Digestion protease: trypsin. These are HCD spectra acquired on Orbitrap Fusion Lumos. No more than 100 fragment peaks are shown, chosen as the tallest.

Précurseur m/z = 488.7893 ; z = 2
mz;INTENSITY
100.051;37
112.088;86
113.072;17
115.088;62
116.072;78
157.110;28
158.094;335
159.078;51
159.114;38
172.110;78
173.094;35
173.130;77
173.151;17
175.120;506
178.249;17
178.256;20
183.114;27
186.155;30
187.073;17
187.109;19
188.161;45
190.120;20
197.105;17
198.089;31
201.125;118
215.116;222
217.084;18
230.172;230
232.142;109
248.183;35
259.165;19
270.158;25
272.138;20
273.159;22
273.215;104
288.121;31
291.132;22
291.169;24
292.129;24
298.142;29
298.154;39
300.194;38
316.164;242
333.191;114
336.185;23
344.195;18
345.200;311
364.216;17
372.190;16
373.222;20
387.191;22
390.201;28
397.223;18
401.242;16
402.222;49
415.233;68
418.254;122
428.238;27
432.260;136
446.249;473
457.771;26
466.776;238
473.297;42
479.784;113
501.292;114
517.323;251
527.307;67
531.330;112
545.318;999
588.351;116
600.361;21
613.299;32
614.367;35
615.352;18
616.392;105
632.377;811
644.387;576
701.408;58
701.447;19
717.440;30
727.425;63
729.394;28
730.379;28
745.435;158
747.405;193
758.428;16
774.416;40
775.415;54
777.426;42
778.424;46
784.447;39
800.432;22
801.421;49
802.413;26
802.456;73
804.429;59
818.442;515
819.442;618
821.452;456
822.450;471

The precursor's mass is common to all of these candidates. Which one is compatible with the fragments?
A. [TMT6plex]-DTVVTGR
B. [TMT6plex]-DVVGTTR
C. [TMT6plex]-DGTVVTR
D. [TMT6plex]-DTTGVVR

A: [TMT6plex]-DTVVTGR. Count of matched b and y ions: 12 for A, 6 for B, 6 for C and 6 for D.

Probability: 99%
Peak labels:
immonium R-NH3	112.088
y1-H2O	157.110
y1-NH3	158.094
internal TG	159.078
internal TV-CO	173.130
y1	175.120
internal TV-H2O	183.114
internal TV	201.125
y2-NH3	215.116
tag ion	230.172
y2	232.142
internal TVV	300.194
y3-NH3	316.164
y3	333.191
b1	345.200
internal TVVT	401.242
y4-NH3	415.233
a2	418.254
b2-H2O	428.238
y4	432.260
b2	446.249
parent-H2O++	479.784
a3	517.323
b3-H2O	527.307
y5	531.330
b3	545.318
y6-H2O	614.367
y6-NH3	615.352
a4	616.392
y6	632.377
b4	644.387
a5	717.440
b5-H2O	727.425
b5	745.435
b6-H2O	784.447
b6	802.456